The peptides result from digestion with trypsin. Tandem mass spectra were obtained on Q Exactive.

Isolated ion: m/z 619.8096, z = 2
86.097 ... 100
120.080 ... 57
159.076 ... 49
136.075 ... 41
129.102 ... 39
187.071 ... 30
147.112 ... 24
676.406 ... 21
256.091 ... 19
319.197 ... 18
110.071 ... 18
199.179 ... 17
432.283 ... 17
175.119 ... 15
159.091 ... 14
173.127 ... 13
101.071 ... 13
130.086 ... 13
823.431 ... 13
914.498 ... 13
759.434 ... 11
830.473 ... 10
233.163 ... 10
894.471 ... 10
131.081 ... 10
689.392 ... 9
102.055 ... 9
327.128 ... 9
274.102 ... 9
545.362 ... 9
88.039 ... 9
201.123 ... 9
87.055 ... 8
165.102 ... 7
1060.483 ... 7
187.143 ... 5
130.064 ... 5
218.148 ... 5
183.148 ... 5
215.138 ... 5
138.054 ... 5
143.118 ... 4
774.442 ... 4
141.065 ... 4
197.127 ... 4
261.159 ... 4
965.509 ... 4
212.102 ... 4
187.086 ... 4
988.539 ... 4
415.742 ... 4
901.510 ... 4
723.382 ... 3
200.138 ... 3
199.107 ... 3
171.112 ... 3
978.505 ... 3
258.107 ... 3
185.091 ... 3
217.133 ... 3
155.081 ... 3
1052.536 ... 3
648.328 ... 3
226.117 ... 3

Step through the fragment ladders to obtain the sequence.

The precursor has m/z 619.8096 and charge 2+, which gives a neutral mass of 1237.605 Da.

y ladder as read from the C-terminus, with water plus a proton (19.018) as the base:
y1 147.112: +128.094 = K
y2 218.148: +71.036 = A
y3 319.197: +101.049 = T
y4 432.283: +113.086 = L/I
y5 545.362: +113.079 = L/I
y6 676.406: +131.044 = M
y7 823.431: +147.025 = M(+15.99)
y8 894.471: +71.040 = A
y9 965.509: +71.038 = A
y10 1052.536: +87.027 = S
Step from the last y ion to MH+: 186.08 = a gap that fits W, or A + D, or E + G (order open)

b-ion series, N-terminus onward, starting at 1.007 (a proton):
b(n) 187.071: +186.064 = a gap that fits W, or A + D, or E + G (order open)
b(n) 274.102: +87.031 = S

What the steps support is [186.064 Da]SAAM[+15.9949]MLLTAK; they leave the rest open. Mass does not tell L from I, so L stands for either.

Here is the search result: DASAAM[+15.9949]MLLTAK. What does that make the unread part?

DA weighs 186.064, for the gap of 186.064.
The peptide's calculated mass is 1237.605 Da.

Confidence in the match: 0.98
Peak annotations: 86.097 [immonium L/I], 88.039 [a1], 129.102 [y1-H2O], 130.086 [y1-NH3], 147.112 [y1], 159.076 [a2], 187.071 [b2], 187.143 [internal LT-CO], 197.127 [internal LT-H2O], 200.138 [y2-H2O], 201.123 [y2-NH3], 215.138 [internal LT], 218.148 [y2], 256.091 [b3-H2O], 274.102 [b3], 319.197 [y3], 327.128 [b4-H2O], 432.283 [y4], 545.362 [y5], 676.406 [y6], 759.434 [y7-CH4SO], 823.431 [y7], 830.473 [y8-CH4SO], 894.471 [y8], 901.510 [y9-CH4SO], 965.509 [y9], 988.539 [y10-CH4SO], 1052.536 [y10]